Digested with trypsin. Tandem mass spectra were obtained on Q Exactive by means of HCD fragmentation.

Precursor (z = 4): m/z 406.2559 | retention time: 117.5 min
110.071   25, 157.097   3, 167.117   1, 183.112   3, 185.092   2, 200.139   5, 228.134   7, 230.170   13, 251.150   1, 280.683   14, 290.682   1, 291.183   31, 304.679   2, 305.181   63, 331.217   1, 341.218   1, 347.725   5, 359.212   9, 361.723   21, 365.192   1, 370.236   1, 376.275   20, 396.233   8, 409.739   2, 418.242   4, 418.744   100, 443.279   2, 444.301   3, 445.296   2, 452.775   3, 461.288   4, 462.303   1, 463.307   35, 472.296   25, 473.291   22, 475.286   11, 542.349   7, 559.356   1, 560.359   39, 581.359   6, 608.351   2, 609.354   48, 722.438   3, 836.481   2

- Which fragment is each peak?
  376.28 is y1 | 463.31 is y2 | 560.36 is y3 | 280.68 is y3++ | 359.21 is b1 | 472.30 is b2 | 609.35 is b3 | 305.18 is b3++ | 722.44 is b4 | 361.72 is b4++ | 836.48 is b5 | 418.74 is b5++ | 475.29 is b6++ | 445.30 is y2-H2O | 542.35 is y3-H2O | 409.74 is b5-H2O++ | 331.22 is a1 | 444.30 is a2 | 581.36 is a3 | 157.10 is internal PS-CO | 185.09 is internal PS | 200.14 is internal IN-CO | 228.13 is internal IN | 251.15 is internal LH | 341.22 is internal INL | 365.19 is internal HIN | 110.07 is imm(H) | 230.17 is whole tag

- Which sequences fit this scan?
  (+229.16)-ELHINLIPSK(+229.16), 0.99

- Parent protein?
  Heat shock protein HSP 90-alpha (Hsp90aa1, P07901), residues 75 to 84.

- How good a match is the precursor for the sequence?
  The theoretical value, m/z 406.2565, yields a relative error of -1.5 ppm.